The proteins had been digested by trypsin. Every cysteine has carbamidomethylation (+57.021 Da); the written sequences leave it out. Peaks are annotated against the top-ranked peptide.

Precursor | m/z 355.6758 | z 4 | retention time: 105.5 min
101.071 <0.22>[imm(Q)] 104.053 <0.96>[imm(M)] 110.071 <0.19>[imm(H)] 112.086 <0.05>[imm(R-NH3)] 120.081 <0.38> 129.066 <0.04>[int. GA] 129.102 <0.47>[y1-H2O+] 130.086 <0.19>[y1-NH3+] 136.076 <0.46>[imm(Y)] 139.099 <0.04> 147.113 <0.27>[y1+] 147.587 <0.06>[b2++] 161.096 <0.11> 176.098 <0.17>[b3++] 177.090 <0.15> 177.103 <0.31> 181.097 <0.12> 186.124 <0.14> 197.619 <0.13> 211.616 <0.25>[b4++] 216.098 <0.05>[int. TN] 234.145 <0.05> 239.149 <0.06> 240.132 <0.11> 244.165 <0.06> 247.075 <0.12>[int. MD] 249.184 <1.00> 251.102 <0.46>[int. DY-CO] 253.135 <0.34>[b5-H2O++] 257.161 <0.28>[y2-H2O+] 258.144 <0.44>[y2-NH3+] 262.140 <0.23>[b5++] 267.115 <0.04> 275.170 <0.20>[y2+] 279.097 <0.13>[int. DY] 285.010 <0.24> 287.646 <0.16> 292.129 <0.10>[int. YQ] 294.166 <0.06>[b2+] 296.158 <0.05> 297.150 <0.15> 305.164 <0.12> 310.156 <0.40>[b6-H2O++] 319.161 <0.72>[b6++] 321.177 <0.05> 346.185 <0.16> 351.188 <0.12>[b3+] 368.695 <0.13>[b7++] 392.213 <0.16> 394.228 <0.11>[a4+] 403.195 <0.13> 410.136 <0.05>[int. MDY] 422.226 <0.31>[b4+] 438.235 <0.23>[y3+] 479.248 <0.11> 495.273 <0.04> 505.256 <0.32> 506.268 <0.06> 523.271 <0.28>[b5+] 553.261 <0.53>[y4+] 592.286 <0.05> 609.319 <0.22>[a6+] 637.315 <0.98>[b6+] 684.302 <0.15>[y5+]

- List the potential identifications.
  RHGATNVMDYQK (prob. 99%)